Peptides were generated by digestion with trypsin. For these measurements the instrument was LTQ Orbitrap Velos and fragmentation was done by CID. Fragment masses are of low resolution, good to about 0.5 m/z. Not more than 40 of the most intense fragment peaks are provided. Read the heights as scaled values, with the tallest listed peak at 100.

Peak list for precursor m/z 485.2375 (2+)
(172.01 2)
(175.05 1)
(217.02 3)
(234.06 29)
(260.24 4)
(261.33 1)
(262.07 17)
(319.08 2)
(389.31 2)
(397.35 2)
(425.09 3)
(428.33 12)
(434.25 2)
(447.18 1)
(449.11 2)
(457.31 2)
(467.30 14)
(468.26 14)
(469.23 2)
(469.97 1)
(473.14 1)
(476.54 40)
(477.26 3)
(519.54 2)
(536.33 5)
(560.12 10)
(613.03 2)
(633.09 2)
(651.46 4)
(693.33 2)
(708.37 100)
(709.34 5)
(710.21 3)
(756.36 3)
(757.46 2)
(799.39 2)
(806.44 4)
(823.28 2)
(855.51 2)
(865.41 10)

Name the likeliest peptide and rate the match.
NFGDFEIK (99%)

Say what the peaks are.
- 234.06: a2
- 260.24: y2
- 262.07: b2
- 428.33: y7^2
- 434.25: b4
- 476.54: p-18^2
- 536.33: y4
- 651.46: y5
- 693.33: b6-17
- 708.37: y6
- 709.34: y6 M+1
- 806.44: b7-17
- 823.28: b7
- 855.51: y7

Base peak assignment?
The ion y6 gives the peak at m/z 708.37; it corresponds to the last 6 residues (GDFEIK), charge 1+.